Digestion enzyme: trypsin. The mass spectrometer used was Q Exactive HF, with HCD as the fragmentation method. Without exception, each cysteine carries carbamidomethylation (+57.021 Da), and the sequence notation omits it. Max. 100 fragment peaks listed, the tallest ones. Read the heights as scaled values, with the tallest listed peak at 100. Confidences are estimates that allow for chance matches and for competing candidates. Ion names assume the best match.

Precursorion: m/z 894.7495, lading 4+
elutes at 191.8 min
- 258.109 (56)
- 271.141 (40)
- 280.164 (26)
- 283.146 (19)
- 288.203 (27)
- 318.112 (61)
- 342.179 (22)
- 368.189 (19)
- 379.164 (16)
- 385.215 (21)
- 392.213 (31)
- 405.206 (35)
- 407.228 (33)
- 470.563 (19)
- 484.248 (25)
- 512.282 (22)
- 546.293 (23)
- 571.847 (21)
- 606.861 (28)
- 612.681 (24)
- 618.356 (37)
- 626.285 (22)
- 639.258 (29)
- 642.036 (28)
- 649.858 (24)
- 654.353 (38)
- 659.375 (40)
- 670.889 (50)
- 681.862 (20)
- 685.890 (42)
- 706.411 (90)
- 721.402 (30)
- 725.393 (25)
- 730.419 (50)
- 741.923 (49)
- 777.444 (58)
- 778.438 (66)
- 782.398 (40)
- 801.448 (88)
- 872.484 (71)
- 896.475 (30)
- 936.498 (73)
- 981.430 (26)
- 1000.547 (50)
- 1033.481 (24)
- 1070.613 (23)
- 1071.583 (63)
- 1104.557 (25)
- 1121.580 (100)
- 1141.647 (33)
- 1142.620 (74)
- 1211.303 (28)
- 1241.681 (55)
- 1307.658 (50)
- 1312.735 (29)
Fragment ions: 288.20 (y2); 546.29 (y4); 659.38 (y5); 730.42 (y6); 801.45 (y7); 1000.55 (y9); 1071.58 (y10); 1142.62 (y11); 1241.68 (y12); 1312.74 (y13); 606.86 (b13(2+)); 670.89 (b14(2+)); 706.41 (b15(2+)); 741.92 (b16(2+)); 777.44 (b17(2+)); 271.14 (internal AAQ); 342.18 (internal AAQA)
Proposed sequence: LPVSLAGHPVVAAQAAAVQAAAAQAAVAAQAAALEQ[Deamidated]LR (fairly confident, 90%)
Modifications: deamidation on Q36
Formula: C157H263N47O48
Intensity explained: 39%
Cleavages seen: 15 of 37
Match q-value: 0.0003
Protein: AT-rich interactive domain-containing protein 3A (ARID3A, Q99856)
Residues: 413-450
Measured neutral mass: 3574.969 Da
Residues whose order the peaks leave open: L1-A13, V18-A25, Q30-A31, E35-Q36, L37-R38